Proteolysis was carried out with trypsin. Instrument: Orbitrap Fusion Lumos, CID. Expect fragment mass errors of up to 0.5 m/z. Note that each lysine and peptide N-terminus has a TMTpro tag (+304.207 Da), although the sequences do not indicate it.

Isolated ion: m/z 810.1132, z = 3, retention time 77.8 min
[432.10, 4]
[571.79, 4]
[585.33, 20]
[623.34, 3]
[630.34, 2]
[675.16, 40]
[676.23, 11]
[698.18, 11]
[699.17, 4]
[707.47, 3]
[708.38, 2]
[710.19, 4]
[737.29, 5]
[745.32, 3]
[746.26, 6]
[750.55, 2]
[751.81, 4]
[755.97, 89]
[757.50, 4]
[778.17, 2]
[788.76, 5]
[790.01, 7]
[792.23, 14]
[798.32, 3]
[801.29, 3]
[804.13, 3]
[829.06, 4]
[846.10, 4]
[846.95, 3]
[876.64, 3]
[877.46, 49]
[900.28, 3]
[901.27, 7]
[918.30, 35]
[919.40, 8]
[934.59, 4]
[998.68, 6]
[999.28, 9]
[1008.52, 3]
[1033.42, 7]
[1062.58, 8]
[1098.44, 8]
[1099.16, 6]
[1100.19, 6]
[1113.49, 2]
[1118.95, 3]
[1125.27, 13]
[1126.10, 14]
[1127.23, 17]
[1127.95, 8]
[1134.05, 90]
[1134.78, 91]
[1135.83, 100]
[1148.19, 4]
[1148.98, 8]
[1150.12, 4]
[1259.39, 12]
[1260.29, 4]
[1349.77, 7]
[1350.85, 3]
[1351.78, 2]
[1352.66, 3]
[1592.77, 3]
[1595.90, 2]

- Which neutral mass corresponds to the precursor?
  2427.318 Da, which is the difference m/z − 1.00728 multiplied by 3.

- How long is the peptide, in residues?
  The peptide has 12 residues.

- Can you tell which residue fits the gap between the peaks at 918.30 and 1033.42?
  The peaks are 115.12 apart, matching aspartate (D) with residue mass 115.03.

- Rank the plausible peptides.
  KKPEDQDNEQER
Confidence: firm, 99%

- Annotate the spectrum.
  432.10: y_3
675.16: y_5
918.30: y_7
1033.42: y_8
1259.39: y_10
630.34: y_10^2
737.29: b_1
698.18: b_4^2
755.97: b_5^2
877.46: b_7^2
934.59: b_8^2
999.28: b_9^2
1127.23: b_11^2
900.28: y_7-H2O
901.27: y_7-NH3
585.33: b_2^2 or b_7^3
676.23: y_5+i
919.40: y_7+i
1260.29: y_10+i